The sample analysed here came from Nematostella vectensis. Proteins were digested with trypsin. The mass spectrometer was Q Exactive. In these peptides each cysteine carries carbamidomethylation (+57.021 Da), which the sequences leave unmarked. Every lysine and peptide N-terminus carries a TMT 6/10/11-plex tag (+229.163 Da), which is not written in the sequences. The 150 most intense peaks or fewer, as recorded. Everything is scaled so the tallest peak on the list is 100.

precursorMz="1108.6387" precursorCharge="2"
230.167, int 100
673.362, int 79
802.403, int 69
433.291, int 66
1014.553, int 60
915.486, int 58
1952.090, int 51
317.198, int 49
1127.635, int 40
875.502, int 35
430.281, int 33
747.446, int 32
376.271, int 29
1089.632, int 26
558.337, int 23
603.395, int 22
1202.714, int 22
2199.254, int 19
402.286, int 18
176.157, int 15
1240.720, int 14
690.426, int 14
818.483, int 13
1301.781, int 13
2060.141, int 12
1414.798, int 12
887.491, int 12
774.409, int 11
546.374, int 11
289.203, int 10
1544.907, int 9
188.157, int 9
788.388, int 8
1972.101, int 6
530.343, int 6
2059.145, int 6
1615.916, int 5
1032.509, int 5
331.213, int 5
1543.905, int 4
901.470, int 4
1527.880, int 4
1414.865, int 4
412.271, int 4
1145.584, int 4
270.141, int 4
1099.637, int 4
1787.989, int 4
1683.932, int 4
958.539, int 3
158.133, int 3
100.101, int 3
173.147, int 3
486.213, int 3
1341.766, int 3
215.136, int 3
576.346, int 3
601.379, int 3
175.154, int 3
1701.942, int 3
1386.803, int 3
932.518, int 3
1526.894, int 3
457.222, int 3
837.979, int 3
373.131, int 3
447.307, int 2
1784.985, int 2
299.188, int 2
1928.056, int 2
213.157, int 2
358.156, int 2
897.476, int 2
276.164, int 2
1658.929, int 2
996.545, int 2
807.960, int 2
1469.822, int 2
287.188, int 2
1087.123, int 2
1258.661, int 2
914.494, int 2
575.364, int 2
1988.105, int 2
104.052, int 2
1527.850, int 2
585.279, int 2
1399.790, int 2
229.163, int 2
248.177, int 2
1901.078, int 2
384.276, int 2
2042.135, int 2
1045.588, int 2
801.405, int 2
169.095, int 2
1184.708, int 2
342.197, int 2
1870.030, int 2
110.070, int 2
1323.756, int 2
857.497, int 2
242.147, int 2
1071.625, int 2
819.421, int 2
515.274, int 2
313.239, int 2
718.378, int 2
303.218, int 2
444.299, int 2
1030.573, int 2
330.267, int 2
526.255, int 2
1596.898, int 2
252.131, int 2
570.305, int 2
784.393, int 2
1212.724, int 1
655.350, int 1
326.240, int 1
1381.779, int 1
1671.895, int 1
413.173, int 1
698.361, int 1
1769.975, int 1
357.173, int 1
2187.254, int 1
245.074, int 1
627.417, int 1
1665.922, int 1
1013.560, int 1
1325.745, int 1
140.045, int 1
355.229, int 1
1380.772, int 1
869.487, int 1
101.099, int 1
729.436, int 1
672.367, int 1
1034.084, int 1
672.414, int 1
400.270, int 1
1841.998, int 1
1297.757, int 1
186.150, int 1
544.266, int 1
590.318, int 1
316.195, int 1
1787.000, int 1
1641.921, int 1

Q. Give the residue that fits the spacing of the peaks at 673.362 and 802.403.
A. Gap of 129.041 observed, consistent with residue mass 129.043 for glutamate (E).

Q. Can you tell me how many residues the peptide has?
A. The peptide is 18 residues long.

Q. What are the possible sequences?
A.
  SIQDEIVLITGAGSGIGK, high, 99%

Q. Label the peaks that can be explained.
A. 213.157 int IV, 215.136 int IT, 230.167 whole tag, 242.147 int IQ, 245.074 int DE, 289.203 a1, 317.198 b1, 326.240 int IVL, 342.197 int EIV, 357.173 int IQD, 358.156 int DEI, 373.131 int QDE, 376.271 y1, 402.286 a2, 412.271 b2-H2O, 430.281 b2, 433.291 y2, 457.222 int DEIV, 486.213 int IQDE, 530.343 a3, 546.374 y3, 558.337 b3, 603.395 y4, 655.350 b4-H2O, 672.414 y5-H2O, 673.362 b4, 690.426 y5, 729.436 y6-H2O, 747.446 y6, 774.409 a5, 784.393 b5-H2O, 802.403 b5, 818.483 y7, 857.497 y8-H2O, 875.502 y8, 887.491 a6, 897.476 b6-H2O, 915.486 b6, 958.539 y9-H2O, 996.545 b7-H2O, 1014.553 b7, 1071.625 y10-H2O, 1089.632 y10, 1099.637 prec-H2O++, 1127.635 b8, 1184.708 y11-H2O, 1202.714 y11, 1212.724 a9, 1240.720 b9, 1301.781 y12, 1323.756 b10-H2O, 1341.766 b10, 1380.772 b11-H2O, 1381.779 b11-H2O iso1, 1414.865 y13, 1469.822 b12, 1543.905 y14, 1658.929 y15, 1769.975 y16-NH3, 1787.000 y16

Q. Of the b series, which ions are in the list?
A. b1, b2, b3, b4, b5, b6, b7, b8, b9, b10 and b12.